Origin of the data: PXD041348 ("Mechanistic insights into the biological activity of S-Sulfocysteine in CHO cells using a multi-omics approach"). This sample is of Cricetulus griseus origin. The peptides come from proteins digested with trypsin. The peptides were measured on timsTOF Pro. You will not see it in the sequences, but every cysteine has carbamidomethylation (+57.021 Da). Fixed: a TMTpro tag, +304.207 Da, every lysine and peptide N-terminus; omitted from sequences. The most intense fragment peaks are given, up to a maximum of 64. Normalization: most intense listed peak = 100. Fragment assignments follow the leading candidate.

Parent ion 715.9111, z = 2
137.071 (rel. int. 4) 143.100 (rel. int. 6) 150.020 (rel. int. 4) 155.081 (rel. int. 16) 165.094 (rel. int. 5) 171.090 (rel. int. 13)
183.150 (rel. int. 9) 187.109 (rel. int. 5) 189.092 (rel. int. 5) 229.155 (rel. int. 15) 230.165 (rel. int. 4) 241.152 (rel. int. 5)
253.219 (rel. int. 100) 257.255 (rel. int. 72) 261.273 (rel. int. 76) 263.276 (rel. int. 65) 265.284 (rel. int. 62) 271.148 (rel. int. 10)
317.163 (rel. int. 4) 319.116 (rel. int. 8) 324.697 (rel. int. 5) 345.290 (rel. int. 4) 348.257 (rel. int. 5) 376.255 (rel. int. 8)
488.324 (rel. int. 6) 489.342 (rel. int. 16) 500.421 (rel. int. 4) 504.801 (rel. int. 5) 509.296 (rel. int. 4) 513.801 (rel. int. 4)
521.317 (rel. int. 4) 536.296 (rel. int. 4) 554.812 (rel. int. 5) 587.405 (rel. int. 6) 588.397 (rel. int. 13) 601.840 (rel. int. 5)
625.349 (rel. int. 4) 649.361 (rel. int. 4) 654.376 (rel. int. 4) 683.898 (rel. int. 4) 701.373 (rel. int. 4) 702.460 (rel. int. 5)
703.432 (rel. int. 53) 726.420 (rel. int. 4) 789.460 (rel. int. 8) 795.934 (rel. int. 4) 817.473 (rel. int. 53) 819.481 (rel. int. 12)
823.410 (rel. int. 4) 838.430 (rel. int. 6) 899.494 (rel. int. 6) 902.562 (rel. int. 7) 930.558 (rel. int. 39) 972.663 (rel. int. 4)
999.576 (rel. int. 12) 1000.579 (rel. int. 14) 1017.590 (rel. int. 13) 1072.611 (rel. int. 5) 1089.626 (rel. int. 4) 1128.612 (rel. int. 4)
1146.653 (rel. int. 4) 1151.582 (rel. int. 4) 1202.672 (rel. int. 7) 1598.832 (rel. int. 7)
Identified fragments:
- y2, 229.155
- b1, 376.255
- b4, 703.432
- b5, 817.473
- b6, 930.558
- b7, 1017.590
- b10, 1202.672
- b7-H2O, 999.576
- a1, 348.257
- a6, 902.562
- b7-H2O iso1, 1000.579
Sequence: ALVDNLSAGGPL, high
Mods: only the fixed ones
Chemical formula: C57[13C]7H108N14[15N]2O20
Monoisotopic mass: 1429.8101 Da
Precursor error: -1.7 ppm
Share of listed intensity explained: 26%
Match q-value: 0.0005
Stretches of unproven order: L2-D4, A8-G10, P11-L12